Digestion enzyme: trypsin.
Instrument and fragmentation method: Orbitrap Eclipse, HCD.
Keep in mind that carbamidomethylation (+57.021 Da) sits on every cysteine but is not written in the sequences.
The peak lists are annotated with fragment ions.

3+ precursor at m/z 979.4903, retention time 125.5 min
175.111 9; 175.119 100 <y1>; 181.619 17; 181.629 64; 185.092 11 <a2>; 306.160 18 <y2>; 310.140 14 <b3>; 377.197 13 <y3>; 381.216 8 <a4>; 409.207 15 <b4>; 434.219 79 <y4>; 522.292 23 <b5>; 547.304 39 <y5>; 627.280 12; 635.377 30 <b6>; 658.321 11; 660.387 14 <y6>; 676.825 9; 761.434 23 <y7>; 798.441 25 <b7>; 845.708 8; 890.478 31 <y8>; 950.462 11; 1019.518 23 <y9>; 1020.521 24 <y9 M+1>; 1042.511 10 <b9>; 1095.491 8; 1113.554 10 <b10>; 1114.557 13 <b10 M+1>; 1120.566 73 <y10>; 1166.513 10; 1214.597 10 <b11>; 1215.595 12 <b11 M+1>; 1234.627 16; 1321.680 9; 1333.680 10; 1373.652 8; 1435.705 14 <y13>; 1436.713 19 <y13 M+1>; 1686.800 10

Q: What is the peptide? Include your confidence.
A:
#1 DPPVILYDEATSSLDSITEETILGAMR (confidence 99%)